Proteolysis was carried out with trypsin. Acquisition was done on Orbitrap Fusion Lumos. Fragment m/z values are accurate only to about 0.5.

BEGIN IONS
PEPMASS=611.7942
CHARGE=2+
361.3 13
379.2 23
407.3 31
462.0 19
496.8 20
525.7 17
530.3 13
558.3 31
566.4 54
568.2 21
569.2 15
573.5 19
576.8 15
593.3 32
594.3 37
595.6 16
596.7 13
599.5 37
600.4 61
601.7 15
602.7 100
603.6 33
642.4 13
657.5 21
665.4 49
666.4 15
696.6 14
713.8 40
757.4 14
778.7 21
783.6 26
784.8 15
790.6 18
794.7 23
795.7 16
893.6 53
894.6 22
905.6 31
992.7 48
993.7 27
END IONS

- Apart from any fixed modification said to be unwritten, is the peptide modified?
  Yes, it has oxidation on M8.

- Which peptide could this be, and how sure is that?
  MVVDLVDM[Oxidation]ER
How sure: very strong

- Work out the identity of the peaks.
  y(8)^2+ (496.8), b(5) (558.3), y(4) (566.4), precursor-H2O^2+ (602.7), b(6) (657.5), y(5) (665.4), y(5) iso1 (666.4), y(6) (778.7), y(7) (893.6), y(7) iso1 (894.6), y(8) (992.7), y(8) iso1 (993.7)

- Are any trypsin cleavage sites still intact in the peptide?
  Missed cleavages: none.

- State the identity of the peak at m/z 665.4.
  m/z 665.4 is due to y(5), that is, the last 5 residues (VDMER), charge 1+.

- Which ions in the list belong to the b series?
  b5 and b6.

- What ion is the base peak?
  m/z 602.7 is precursor-H2O^2+: the whole peptide after loss of water.